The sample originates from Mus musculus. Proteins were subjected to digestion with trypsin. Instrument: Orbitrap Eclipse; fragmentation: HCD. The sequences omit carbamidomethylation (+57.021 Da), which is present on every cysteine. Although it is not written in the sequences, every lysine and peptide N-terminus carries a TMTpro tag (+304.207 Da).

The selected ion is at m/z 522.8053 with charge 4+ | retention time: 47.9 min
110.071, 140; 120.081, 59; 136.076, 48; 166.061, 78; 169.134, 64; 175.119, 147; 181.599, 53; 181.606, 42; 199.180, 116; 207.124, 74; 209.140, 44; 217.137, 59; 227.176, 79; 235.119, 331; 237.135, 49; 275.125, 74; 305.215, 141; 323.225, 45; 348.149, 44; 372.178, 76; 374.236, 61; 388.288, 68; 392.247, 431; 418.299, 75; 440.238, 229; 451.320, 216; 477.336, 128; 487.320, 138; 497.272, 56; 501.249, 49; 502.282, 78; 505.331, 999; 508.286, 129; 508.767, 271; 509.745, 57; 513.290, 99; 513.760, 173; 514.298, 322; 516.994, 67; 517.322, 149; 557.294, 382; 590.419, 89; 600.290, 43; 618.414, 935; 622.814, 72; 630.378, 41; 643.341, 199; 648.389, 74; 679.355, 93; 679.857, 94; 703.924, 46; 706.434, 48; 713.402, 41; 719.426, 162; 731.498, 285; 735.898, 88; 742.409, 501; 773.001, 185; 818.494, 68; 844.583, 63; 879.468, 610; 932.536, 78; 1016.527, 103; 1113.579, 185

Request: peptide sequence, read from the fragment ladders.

A neutral mass of 2087.192 Da follows from the precursor at m/z 522.8053 with charge 4+.

The y series goes from the C-terminus, and its starting value is water plus a proton (19.018):
y1 175.119: +156.101 = R
y 514.298: +339.179 = an unread stretch
y 643.341: +129.043 = E
y 742.409: +99.068 = V
y 879.468: +137.059 = H
y 1016.527: +137.059 = H
y 1113.579: +97.052 = P
Going from the last y ion to the whole peptide (MH+): 974.62 = an unread stretch

b ladder as read from the N-terminus, with a proton (1.007) as the base:
b1 392.247: +391.240 = S with the terminal +304.21
b2 505.331: +113.084 = L/I
b3 618.414: +113.083 = L/I
b4 731.498: +113.084 = L/I
b5 844.583: +113.085 = L/I

The complement of y 1113.579 lies 131.04 from b 844.583: M

Partial sequence: SLLLLMPHHVE[gap 339.179]R. Leu and Ile weigh the same, so both are written L.

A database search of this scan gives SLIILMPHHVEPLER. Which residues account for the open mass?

339.179: PLE, 339.179 by calculation
Peptide mass: 2087.189 Da (calculated).

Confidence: near certain, 99%
Peak annotations: immonium H 110.071, y1 175.119, internal LI-CO 199.180, internal PH-CO 207.124, internal HV-CO 209.140, internal LI 227.176, internal PH 235.119, internal HV 237.135, internal HH 275.125, tag ion 305.215, internal PHH 372.178, b1 392.247, y7^2+ 440.238, a2 477.336, b2-H2O 487.320, y4-NH3 497.272, b2 505.331, y8^2+ 508.767, y4 514.298, y9^2+ 557.294, a3 590.419, internal PHHVE 600.290, b3 618.414, y10^2+ 622.814, y5 643.341, y11^2+ 679.355, y11^2+ isotope 679.857, b4 731.498, y12^2+ 735.898, y6 742.409, b5 844.583, y7 879.468, y8 1016.527, y9 1113.579